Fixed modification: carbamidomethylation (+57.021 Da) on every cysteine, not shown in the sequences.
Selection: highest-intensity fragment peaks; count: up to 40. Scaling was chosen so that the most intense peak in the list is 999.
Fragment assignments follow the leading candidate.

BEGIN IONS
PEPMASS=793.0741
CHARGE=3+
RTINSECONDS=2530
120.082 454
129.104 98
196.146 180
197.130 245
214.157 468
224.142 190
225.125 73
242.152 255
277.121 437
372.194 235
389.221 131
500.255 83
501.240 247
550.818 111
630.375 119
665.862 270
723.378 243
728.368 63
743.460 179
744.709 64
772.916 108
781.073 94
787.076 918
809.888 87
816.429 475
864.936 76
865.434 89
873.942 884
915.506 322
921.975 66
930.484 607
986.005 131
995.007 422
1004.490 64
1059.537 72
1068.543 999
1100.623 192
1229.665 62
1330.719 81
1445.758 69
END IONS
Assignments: y5 at 630.38, y6 +I at 743.46, y8 +GD at 915.51, y10 +GK at 1100.62, y10^2 at 550.82, y11 +E at 1229.67, y12 +T at 1330.72, y12^2 at 665.86, y13 +D at 1445.76, y13^2 at 723.38, y14^2 +V at 772.92, y15^2 +S at 816.43, y16^2 +D at 873.94, y17^2 +I at 930.48, y18^2 +E at 995.01, y19^2 +F at 1068.54, b2 +QL at 242.15, b3 +F at 389.22, y1-H2O at 129.10, y16-H2O^2 at 864.94, y17-NH3^2 at 921.98, y18-H2O^2 at 986.01, y19-H2O^2 at 1059.54, b2-H2O at 224.14, b2-NH3 at 225.13, b3-NH3 at 372.19, b4-H2O at 500.26, b4-NH3 at 501.24, b6-H2O at 728.37, b16-H2O^2 at 865.43, a2 at 214.16, parent-H2O^3 at 787.08, FE internal at 277.12, imm F at 120.08
Candidates:
1. QLFEIDSVDTEGKGDIQQARK (prob. 99%)
Modified residues: none; Elemental formula: C101H165N29O37; Calculated mass: 2376.1921 Da; Share of listed intensity explained: 93%; Backbone bonds with an ion: 13 of 20; Protein: BAG family molecular chaperone regulator 5 (BAG5, Q9UL15); Measured neutral mass: 2376.200 Da; Order taken from the database: Q1-L2, G12-K13, G14-D15, Q17-K21

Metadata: Organism: Homo sapiens. Peptides were produced with trypsin as the protease. How were the ions fragmented? By HCD.